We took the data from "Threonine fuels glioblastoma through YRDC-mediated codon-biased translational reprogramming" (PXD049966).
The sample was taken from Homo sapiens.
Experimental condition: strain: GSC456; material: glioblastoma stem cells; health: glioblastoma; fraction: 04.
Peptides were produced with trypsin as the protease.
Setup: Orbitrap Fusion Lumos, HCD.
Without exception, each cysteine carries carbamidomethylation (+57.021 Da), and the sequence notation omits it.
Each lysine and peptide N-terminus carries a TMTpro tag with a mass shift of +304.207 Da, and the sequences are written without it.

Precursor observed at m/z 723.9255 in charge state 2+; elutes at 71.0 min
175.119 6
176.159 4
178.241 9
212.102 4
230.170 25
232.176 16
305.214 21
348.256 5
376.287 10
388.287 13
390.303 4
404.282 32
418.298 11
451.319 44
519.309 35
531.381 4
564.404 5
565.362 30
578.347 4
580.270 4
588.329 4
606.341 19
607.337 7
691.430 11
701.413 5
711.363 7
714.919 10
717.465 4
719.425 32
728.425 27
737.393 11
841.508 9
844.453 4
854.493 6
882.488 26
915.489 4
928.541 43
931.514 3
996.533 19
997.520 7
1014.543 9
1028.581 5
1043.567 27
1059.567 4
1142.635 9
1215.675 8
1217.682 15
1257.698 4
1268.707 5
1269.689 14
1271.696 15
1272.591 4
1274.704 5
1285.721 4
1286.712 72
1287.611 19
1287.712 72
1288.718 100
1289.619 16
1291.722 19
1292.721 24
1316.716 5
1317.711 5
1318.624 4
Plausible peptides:
1. VDSLYNK (prob. 0.99)
Modified residues: only the fixed ones | Chemical formula: C53[13C]14H109N11[15N]4O19 | Error: -0.7 ppm | Bond coverage: 6 of 6 | Source protein: 26S proteasome non-ATPase regulatory subunit 11 (PSMD11, O00231) | Position in protein: 411-417 | Organism: Homo sapiens | Observed mass: 1445.836 Da | Termini: one end was not made by the enzyme
Fragment annotation:
305.214,intact tag
376.287,a1
404.282,b1
451.319,y1
519.309,b2
565.362,y2
578.347,a3
588.329,b3-H2O
606.341,b3
691.430,a4
701.413,b4-H2O
714.919,precursor-H2O++
719.425,b4
728.425,y3
841.508,y4
854.493,a5
882.488,b5
928.541,y5
996.533,b6
1043.567,y6